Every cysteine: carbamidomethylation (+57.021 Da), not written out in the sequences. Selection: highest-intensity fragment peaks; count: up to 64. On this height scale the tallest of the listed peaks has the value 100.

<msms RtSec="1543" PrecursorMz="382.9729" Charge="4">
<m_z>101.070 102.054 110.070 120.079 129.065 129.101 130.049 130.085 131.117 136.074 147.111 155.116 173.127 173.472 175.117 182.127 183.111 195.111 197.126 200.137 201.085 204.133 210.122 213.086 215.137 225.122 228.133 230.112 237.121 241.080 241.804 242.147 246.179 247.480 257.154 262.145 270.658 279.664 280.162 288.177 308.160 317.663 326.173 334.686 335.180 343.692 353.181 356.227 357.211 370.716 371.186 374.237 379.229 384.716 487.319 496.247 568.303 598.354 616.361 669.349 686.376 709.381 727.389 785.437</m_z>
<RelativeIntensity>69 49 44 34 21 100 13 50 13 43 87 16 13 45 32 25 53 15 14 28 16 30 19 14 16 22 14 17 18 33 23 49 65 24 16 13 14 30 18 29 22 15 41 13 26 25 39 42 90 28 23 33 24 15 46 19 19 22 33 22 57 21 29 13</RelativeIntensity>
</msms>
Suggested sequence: KKAESQLQELQVK - 0.99
Elemental formula: C66H117N19O22 | Explained intensity: 41% | Bond coverage: 7 of 12 | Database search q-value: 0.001 | From protein: Myosin-9 (H4Q32_011762, A0ABQ8ML25) | Observed mass: 1527.862 Da | Residues whose order the peaks leave open: A3-L7
Peak labels: y1 = 147.11, y2 = 246.18, y3 = 374.24, y4 = 487.32, y5 = 616.36, b2++ = 129.10, b7 = 785.44, y1-NH3 = 130.09, y3-H2O = 356.23, y3-NH3 = 357.21, y5-H2O = 598.35, y6-NH3 = 727.39, b7-NH3++ = 384.72, int(LQE-H2O) = 353.18, int(LQE) = 371.19, Imm-Q = 101.07, Imm-E = 102.05

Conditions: Taxonomy: Labeo rohita. Recorded for this sample: material: intestine tissue; treatment: vehicle (PBS injection); time: 48 hours post infection. Proteins were digested with trypsin. MS instrument: Orbitrap Fusion | fragmentation: HCD.